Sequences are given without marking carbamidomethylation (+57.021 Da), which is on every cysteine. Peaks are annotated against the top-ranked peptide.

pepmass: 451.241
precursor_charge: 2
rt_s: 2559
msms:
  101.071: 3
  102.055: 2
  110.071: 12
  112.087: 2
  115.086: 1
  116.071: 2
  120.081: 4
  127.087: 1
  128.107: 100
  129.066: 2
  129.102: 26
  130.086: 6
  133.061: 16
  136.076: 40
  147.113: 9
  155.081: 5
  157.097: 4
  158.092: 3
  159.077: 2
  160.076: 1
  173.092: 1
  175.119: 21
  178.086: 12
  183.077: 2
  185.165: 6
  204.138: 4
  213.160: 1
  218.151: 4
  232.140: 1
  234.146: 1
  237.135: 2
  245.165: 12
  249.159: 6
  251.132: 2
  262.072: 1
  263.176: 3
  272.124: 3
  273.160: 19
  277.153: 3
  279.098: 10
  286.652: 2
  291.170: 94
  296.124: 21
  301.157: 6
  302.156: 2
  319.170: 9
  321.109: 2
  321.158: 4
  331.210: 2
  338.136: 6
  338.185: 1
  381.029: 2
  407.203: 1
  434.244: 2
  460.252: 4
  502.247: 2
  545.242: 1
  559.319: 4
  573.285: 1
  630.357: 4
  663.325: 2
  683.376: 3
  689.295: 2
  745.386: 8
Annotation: 175.119: y_1, 232.140: y_2, 331.210: y_3, 460.252: y_4, 559.319: y_5, 630.357: y_6, 745.386: y_7, 157.097: b_2, 272.124: b_3, 158.092: y_1-NH3, 129.102: a_2, 102.055: Imm-E, 112.087: Imm-R-NH3
Leading candidate: GVDAVEVGR
ID confidence: highly likely
Other candidates: none
Modifications: none | Molecular formula: C37H64N12O14 | Theoretical neutral mass: 900.4665 Da | Explained intensity: 15% | Species: Bombyx mori | Observed mass: 900.467 Da

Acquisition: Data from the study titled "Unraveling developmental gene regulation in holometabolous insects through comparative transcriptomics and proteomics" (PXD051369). The sample analysed here came from Bombyx mori. Conditions of this sample: material: whole animal; time: egg, freshly laid (white); stage: egg. The enzyme used for digestion was trypsin. Fragment spectra were generated by HCD and measured on Orbitrap Exploris 480.